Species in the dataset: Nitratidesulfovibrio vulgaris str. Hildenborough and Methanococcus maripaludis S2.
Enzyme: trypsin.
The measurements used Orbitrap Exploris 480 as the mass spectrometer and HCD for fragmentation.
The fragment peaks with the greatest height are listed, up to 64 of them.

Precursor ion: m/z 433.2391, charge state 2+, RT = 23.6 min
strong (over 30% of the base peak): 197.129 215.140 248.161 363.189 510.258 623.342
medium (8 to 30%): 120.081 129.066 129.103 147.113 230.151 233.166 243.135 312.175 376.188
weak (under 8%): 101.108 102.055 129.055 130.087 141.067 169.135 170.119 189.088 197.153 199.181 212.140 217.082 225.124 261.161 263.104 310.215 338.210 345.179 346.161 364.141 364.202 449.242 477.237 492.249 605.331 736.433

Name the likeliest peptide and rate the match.
EILFDTK, probability 99%

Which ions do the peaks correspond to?
147.11 -> y(1) | 248.16 -> y(2) | 363.19 -> y(3) | 510.26 -> y(4) | 623.34 -> y(5) | 312.18 -> y(5)++ | 736.43 -> y(6) | 243.14 -> b(2) | 129.10 -> y(1)-H2O | 130.09 -> y(1)-NH3 | 230.15 -> y(2)-H2O | 345.18 -> y(3)-H2O | 346.16 -> y(3)-NH3 | 492.25 -> y(4)-H2O | 605.33 -> y(5)-H2O | 225.12 -> b(2)-H2O | 338.21 -> b(3)-H2O | 102.06 -> a(1) | 215.14 -> a(2) | 189.09 -> internal-DT-CO | 217.08 -> internal-DT | 233.17 -> internal-LF-CO | 261.16 -> internal-LF | 263.10 -> internal-FD | 376.19 -> internal-LFD | 477.24 -> internal-LFDT | 101.11 -> imm(K) | 120.08 -> imm(F)

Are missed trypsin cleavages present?
None.

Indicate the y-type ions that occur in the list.
y1, y2, y3, y4, y5 and y6.

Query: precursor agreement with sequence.
Theory gives m/z 433.2369; the error is then +5.0 ppm.

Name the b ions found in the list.
b2.